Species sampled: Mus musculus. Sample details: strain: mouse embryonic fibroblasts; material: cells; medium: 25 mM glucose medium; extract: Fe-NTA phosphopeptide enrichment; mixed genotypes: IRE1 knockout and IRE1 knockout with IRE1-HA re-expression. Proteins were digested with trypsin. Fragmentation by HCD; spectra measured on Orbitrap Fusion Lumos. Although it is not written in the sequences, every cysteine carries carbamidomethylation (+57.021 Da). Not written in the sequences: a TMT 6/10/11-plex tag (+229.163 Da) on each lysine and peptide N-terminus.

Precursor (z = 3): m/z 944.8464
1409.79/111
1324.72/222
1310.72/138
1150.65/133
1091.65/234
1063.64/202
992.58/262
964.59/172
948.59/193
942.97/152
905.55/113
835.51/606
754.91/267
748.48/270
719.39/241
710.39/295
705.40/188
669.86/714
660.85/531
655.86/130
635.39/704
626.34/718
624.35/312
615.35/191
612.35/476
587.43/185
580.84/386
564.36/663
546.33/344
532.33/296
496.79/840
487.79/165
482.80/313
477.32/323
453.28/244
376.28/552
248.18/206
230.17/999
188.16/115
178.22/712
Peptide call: KGSSSSVCSVASSSDISLASTK
Confidence: confident, 99%
Modifications: only the fixed ones
Share of listed intensity explained: 73%
Bonds covered: 16 of 21
From protein: E3 ubiquitin-protein ligase HECTD1 (Hectd1, Q69ZR2)
Position in protein: 1387-1408
Taxon: Mus musculus
Observed mass: 2831.517 Da
Order not fixed by the main ion series: G2-S5, S14-D15
What each peak is:
ion	m/z
y1 +K	376.28
y2 +T	477.32
y3 +S	564.36
y4 +A	635.39
y5 +L	748.48
y6 +S	835.51
y7 +I	948.59
y9 +SD	1150.65
y11 +SS	1324.72
b1 +K	587.43
b5	905.55
b5²⁺	453.28
b6 +S	992.58
b6²⁺	496.79
b7 +V	1091.65
b7²⁺	546.33
b8²⁺ +C	626.34
b9²⁺ +S	669.86
b10²⁺ +V	719.39
b11²⁺ +A	754.91
b15²⁺	942.97
b6-H2O²⁺	487.79
b9-H2O²⁺	660.85
b10-H2O²⁺	710.39
a6	964.59
whole tag	230.17